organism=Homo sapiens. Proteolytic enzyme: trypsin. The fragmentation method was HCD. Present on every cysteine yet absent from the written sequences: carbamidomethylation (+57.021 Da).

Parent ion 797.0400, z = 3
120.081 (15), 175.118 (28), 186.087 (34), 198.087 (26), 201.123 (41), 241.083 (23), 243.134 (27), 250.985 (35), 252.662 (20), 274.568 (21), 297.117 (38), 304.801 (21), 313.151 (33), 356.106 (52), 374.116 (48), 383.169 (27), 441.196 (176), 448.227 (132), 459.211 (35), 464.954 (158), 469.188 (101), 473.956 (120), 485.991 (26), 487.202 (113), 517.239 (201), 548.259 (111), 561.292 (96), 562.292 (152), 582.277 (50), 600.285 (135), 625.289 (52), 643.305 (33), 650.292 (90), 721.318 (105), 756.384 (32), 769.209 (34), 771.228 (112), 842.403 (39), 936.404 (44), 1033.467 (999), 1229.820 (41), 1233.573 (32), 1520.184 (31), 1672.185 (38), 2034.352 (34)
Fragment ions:
175.118	y1
448.227	y3
650.292	y5
721.318	y6
936.404	y8
1033.467	y9
517.239	y9^2+
1233.573	y11
374.116	b3
487.202	b4
600.285	b5
842.403	b7
241.083	b2-H2O
356.106	b3-H2O
469.188	b4-H2O
582.277	b5-H2O
186.087	int(GQ)
201.123	int(SL)
243.134	int(LE)
313.151	int(PSQ)
Rank 1: EEDIILEGQQ(+0.98)SLPSQASDWSR (prob. 45%); EEDIILEGQ(+0.98)QSLPSQASDWSR (prob. 45%); EEDIILEGQQSLPSQASDWSR selected as M+1 (prob. 5%)
Taxon: Homo sapiens; Observed mass: 2388.098 Da